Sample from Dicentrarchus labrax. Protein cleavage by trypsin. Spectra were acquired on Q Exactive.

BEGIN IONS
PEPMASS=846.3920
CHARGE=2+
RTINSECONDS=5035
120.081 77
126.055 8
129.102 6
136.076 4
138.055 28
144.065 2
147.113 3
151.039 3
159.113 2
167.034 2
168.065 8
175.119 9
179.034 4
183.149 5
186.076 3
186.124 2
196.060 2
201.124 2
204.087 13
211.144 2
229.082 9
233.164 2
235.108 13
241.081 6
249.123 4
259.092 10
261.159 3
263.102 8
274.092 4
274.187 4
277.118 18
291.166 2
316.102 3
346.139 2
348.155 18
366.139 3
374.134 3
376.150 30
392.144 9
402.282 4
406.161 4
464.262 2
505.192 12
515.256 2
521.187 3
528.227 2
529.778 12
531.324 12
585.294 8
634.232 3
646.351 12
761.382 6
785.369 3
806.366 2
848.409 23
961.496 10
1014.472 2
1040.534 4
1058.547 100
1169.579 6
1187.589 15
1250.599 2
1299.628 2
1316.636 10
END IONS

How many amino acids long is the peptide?
Residue count: 14.

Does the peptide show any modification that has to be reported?
Yes, as follows: acetylation on the N-terminus.

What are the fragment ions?
175.119 (y(1)), 274.187 (y(2)), 402.282 (y(3)), 531.324 (y(4)), 646.351 (y(5)), 761.382 (y(6)), 848.409 (y(7)), 961.496 (y(8)), 1058.547 (y(9)), 529.778 (y(9)²⁺), 1187.589 (y(10)), 1316.636 (y(11)), 229.082 (b(2)), 376.150 (b(3)), 505.192 (b(4)), 634.232 (b(5)), 1040.534 (y(9)-H2O), 1169.579 (y(10)-H2O), 585.294 (y(10)-H2O²⁺), 348.155 (a(3)), 183.149 (PL-CO internal), 201.124 (LS internal), 211.144 (PL internal), 235.108 (DF-CO internal), 241.081 (EE-H2O internal), 249.123 (FE-CO internal), 259.092 (EE internal), 263.102 (DF internal), 277.118 (FE internal), 374.134 (DFE-H2O internal), 392.144 (DFE internal), 406.161 (FEE internal), 521.187 (DFEE internal), 528.227 (PLSDD internal), 120.081 (immonium F)

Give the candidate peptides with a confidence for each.
[Acetyl]-ADFEEPLSDDEKVR (confidence 0.99)

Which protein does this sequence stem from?
F-actin-capping protein subunit alpha (capza1b, A0A8C4H183), residues 2 to 15.

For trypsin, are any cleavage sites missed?
1 in total, after K12.

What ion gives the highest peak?
You are looking at y(9) at m/z 1058.547, which corresponds to the last 9 residues (PLSDDEKVR), charge 1+.

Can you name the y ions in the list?
y1, y2, y3, y4, y5, y6, y7, y8, y9, y10 and y11.